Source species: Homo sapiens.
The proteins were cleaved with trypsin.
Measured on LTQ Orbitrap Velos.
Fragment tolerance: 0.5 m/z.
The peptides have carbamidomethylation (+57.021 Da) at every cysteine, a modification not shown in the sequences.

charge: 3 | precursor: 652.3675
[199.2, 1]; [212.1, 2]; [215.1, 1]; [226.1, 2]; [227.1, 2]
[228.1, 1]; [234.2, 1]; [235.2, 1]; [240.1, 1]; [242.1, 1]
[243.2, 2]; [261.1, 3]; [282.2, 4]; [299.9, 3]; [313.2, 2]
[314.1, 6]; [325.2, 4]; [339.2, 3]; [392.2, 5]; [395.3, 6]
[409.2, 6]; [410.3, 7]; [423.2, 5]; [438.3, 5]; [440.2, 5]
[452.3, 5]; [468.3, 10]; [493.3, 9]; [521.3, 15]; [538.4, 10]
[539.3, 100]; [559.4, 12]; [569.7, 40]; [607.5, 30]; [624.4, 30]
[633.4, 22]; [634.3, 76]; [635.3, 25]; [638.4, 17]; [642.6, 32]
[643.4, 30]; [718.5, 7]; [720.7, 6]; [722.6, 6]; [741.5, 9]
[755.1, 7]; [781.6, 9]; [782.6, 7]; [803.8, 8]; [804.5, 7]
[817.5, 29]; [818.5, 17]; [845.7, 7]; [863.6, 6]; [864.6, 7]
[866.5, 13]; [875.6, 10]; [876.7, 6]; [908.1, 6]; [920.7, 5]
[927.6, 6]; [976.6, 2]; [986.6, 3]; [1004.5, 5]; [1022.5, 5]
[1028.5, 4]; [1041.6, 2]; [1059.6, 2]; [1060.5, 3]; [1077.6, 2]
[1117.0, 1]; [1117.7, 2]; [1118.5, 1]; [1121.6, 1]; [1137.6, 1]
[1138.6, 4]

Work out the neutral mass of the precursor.
Mass (neutral) 1954.081 Da, computed as (m/z − 1.00728) × 3.

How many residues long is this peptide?
Number of residues: 17.

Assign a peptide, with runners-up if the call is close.
LLSHGVPLPNWLINSYK[+4.0251]
Match probability: 0.90

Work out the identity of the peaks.
569.7 → y9++
607.5 → b6
817.5 → b8
818.5 → b8 iso1
521.3 → y8++
741.5 → y6
409.2 → b8++
927.6 → y7
1138.6 → y9
1028.5 → b10
1041.6 → y8

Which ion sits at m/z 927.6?
You are looking at y7 at m/z 927.6, which corresponds to the last 7 residues (WLINSYK), charge 1+.

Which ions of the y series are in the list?
y6, y7, y8 and y9.

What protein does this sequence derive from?
Nuclear pore complex protein Nup160 (NUP160, Q12769), residues 1314 to 1330.